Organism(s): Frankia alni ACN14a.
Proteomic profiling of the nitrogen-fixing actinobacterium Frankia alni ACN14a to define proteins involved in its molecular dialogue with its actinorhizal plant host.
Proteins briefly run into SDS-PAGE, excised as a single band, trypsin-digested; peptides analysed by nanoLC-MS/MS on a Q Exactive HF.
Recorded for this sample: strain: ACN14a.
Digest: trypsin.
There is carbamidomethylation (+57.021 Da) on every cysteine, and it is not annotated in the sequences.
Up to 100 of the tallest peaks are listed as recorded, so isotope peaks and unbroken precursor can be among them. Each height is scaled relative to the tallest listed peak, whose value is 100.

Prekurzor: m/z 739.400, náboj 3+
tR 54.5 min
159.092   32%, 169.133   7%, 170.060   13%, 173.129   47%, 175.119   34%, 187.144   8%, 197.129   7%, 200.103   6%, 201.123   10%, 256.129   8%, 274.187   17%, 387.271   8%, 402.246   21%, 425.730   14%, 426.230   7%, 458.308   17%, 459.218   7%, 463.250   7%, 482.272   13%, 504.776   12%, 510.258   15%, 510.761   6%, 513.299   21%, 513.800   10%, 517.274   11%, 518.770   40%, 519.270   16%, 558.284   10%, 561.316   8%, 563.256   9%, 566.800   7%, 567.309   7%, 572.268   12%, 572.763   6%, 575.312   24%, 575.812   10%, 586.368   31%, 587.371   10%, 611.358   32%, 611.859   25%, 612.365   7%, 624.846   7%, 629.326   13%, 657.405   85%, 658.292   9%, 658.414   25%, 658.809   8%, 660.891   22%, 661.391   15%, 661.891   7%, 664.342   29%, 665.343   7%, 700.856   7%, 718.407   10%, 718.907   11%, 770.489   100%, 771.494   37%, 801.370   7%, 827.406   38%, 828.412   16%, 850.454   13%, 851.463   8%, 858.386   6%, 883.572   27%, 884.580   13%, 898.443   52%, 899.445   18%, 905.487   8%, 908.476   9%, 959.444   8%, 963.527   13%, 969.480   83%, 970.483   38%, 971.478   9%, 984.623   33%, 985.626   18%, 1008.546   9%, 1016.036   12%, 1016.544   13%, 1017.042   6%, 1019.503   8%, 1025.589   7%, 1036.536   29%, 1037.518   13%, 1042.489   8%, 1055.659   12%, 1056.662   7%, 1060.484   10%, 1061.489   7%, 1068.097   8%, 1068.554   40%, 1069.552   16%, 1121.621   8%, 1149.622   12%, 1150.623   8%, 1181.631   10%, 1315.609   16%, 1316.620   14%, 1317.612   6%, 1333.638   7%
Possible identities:
#1 KTNDVAGDGTTTATILAQALVR, probability 99%
Formula: C93H162N28O34
Calculated monoisotopic mass: 2215.1808 Da
Share of listed intensity explained: 34%
Cleavages seen: 16 of 21
Measured neutral mass: 2215.178 Da
Order not fixed by the main ion series: K1-D4, G7-D8, G9-T10
Matched peaks: y1 (175.119), y2 (274.187), y3 (387.271), y4 (458.308), b4 (459.218), b5 (558.284), b12-H2O++ (572.268), y5 (586.368), y5 isotope (587.371), b6 (629.326), y6 (657.405), b14-NH3++ (658.809), y7 (770.489), y7 isotope (771.494), b8 (801.370), y8 (883.572), y8 isotope (884.580), b10 (959.444), y9 (984.623), y9 isotope (985.626), b11-H2O (1042.489), y10 (1055.659), y10 isotope (1056.662), b11 (1060.484), b11 isotope (1061.489), b14-H2O (1315.609), b14-H2O isotope (1316.620), b14-H2O 2nd isotope (1317.612)